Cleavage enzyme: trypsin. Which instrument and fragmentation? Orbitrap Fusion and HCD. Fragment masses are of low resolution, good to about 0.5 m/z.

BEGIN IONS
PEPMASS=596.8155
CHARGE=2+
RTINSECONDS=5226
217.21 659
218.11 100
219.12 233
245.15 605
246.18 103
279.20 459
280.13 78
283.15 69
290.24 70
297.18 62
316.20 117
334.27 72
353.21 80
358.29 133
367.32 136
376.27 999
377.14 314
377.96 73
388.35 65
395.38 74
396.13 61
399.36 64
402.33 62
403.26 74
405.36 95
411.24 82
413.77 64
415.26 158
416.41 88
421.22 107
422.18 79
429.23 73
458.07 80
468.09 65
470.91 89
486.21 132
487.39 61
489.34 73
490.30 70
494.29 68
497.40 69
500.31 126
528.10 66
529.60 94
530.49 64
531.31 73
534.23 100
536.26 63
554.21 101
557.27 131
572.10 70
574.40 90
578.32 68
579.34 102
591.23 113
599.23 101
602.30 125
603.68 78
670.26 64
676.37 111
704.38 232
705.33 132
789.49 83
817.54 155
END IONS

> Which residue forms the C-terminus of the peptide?
L/I, leucine or isoleucine.

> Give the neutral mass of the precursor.
Evaluating 2 × (m/z − 1.00728) gives 1191.616 Da.

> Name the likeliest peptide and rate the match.
AFADELGIPFL, 0.98

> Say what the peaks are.
b2+ (219.12) | y2+ (279.20) | b3+ (290.24) | y3-H2O+ (358.29) | y3+ (376.27) | y3+ isotope (377.14) | y4+ (489.34) | b5+ (534.23) | a7+ (676.37) | b7+ (704.38) | b7+ isotope (705.33) | a8+ (789.49) | b8+ (817.54)